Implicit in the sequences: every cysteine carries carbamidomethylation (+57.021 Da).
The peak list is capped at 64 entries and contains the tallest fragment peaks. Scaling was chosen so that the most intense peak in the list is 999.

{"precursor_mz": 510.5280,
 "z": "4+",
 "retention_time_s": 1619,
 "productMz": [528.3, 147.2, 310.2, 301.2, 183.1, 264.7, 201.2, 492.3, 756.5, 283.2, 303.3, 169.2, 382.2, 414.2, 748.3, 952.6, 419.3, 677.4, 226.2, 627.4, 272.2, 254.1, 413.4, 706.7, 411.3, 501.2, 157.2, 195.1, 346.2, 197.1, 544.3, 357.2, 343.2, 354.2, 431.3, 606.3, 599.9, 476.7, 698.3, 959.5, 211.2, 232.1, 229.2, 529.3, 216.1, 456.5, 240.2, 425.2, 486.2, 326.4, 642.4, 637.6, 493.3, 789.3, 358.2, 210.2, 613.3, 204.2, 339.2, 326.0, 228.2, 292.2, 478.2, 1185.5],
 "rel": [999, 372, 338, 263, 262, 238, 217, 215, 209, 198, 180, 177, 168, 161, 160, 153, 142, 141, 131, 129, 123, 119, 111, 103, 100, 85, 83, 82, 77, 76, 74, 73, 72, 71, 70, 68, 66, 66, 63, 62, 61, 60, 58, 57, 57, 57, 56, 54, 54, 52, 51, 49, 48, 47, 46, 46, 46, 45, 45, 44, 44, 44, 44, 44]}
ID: KVEEKEESKPVEVPQGVK - near certain, 99%
PTMs: none; Formula: C89H151N23O31; Precursor error: -5.7 ppm; Intensity explained: 42%; Bonds covered: 10 of 17; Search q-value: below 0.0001; From protein: Centrosomal protein of 162 kDa (AB1Y20_020749, A0AB34JYA7); Location: 333-350; Neutral mass: 2038.083 Da
Peak annotations: y1+ 147.2, b2-H2O+ 210.2, b2-NH3+ 211.2, y2-NH3+ 229.2, y5++ 264.7, y3+ 303.3, b3-H2O+ 339.2, b3+ 357.2, y4-NH3+ 414.2, y4+ 431.3, y9++ 476.7, b4+ 486.2, y5+ 528.3, y5+ M+1 529.3, b9++ 544.3, y6+ 627.4, b11++ 642.4, b12++ 706.7, y7+ 756.5, y9+ 952.6, b8+ 959.5

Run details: The analysed material came from Prymnesium parvum. The digest was prepared with trypsin. The fragmentation method was HCD, and the measurements were made on Orbitrap Fusion. Fragments were measured at unit resolution, so match them within 0.5 m/z.